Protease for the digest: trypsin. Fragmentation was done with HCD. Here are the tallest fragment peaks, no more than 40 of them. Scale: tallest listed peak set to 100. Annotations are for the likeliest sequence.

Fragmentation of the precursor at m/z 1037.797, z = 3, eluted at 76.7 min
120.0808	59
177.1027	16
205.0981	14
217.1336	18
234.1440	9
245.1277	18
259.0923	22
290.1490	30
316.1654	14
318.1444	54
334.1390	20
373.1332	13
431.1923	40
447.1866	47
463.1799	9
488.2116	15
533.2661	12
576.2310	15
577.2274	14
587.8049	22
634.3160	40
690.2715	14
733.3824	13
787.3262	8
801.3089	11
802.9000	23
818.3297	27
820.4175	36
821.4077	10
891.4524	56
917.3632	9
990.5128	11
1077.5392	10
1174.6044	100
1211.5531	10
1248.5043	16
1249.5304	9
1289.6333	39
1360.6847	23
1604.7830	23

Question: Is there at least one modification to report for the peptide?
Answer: Yes, this peptide has acetylation on the N-terminus.

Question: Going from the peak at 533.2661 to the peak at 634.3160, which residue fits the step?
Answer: Gap: 101.0499 | Match: threonine (T) | Residue mass: 101.0477

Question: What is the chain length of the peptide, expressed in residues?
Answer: 30 amino acid residues.

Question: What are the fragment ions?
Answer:
234.1440 → y2
533.2661 → y5
634.3160 → y6
733.3824 → y7
820.4175 → y8
891.4524 → y9
990.5128 → y10
1077.5392 → y11
1174.6044 → y12
587.8049 → y12²⁺
1289.6333 → y13
1360.6847 → y14
1604.7830 → y16
802.9000 → y16²⁺
1211.5531 → y24²⁺
318.1444 → b3
447.1866 → b4
576.2310 → b5
690.2715 → b6
787.3262 → b7
917.3632 → b8-NH3
290.1490 → a3
177.1027 → int(GF-CO)
205.0981 → int(GF)
217.1336 → int(PF-CO)
245.1277 → int(PF)
259.0923 → int(EE)
316.1654 → int(PFA)
334.1390 → int(GFE)
373.1332 → int(EEN)
431.1923 → int(PFAD)
463.1799 → int(GFEE)
488.2116 → int(ENPF)
120.0808 → immonium F

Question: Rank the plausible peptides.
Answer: [Acetyl]-AGFEENPFAGDSENPFADPSVASVTNNASK
Estimated confidence: 99%

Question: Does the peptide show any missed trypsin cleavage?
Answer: Missed cleavages: none.

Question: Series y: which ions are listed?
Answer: y2, y5, y6, y7, y8, y9, y10, y11, y12, y13, y14, y16 and y24.

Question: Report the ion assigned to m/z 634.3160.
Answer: The peak at m/z 634.3160 comes from y6, that is, the last 6 residues (TNNASK), charge 1+.